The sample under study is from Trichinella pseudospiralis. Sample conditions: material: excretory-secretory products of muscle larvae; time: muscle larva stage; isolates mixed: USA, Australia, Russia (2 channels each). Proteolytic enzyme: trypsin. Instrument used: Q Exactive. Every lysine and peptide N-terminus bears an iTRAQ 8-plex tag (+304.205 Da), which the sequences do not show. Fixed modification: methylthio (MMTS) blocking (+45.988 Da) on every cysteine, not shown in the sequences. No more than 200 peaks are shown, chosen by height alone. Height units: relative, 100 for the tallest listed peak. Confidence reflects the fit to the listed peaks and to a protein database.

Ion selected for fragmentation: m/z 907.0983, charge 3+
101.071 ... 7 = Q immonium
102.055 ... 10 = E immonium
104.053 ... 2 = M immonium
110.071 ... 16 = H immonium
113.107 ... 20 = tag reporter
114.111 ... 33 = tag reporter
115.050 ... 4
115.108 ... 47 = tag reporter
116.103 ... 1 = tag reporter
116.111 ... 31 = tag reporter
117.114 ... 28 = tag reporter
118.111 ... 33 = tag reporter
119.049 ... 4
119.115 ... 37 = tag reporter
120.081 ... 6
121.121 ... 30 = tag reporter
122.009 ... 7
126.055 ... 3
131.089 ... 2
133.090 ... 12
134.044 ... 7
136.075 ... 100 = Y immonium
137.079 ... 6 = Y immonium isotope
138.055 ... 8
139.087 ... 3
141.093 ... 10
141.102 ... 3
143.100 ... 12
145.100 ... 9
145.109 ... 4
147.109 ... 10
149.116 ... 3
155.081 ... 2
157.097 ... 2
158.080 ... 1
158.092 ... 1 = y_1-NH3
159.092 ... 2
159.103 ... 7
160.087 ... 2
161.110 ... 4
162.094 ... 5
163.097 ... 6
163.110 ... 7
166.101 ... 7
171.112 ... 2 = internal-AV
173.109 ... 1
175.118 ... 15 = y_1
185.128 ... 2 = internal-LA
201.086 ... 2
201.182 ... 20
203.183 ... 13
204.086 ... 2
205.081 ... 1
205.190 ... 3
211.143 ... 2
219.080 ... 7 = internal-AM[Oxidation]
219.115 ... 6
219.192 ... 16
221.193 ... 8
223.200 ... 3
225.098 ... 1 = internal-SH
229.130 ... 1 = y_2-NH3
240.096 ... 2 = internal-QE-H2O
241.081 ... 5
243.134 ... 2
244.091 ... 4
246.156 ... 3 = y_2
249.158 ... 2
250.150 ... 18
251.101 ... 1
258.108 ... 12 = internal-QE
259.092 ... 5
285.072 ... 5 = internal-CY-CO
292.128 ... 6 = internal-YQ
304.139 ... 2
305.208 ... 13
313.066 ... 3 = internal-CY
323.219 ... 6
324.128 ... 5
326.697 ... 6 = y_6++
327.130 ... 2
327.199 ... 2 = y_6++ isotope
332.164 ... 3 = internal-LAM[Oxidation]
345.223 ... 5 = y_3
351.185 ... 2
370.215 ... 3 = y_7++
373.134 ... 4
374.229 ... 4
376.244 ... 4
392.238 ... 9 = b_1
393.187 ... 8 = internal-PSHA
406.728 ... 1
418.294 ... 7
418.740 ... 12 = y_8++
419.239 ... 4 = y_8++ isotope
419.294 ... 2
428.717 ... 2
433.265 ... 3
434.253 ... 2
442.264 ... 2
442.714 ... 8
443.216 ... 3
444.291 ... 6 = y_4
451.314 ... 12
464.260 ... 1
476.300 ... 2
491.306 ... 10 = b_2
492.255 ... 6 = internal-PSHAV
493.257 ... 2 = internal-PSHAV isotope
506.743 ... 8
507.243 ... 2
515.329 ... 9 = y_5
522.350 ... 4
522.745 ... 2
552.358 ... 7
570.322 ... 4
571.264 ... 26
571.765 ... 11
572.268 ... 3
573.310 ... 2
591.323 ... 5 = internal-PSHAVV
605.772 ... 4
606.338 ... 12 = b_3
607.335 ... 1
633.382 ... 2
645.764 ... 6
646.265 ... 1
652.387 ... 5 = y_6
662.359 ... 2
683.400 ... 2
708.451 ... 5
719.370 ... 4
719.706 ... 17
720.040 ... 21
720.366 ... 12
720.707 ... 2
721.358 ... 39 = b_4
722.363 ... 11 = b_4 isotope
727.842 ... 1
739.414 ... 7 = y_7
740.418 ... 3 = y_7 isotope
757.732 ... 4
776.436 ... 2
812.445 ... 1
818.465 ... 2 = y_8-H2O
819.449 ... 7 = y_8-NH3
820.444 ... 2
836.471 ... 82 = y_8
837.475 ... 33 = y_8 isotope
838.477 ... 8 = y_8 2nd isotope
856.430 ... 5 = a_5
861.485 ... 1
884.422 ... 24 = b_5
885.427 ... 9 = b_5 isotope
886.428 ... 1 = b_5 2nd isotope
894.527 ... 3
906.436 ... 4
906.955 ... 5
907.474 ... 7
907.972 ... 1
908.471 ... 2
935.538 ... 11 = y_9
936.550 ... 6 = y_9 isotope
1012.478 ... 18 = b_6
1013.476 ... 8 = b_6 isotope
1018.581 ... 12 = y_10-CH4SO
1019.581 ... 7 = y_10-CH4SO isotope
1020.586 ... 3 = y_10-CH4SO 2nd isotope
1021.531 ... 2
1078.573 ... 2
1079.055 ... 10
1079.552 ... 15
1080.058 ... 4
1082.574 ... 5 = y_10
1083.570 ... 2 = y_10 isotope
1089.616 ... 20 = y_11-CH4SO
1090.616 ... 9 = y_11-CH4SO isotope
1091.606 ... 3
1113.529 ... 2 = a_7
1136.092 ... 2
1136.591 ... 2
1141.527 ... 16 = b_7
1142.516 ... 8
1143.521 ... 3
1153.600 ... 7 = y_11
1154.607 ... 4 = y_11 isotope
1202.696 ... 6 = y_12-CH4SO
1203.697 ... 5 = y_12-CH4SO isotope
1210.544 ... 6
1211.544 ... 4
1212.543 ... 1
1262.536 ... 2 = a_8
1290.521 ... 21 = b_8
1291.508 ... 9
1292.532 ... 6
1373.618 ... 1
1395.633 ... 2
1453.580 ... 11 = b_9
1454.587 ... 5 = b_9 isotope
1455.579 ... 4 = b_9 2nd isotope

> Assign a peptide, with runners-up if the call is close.
1. SVDDYQECYLAM[Oxidation]VPSHAVVAR	99%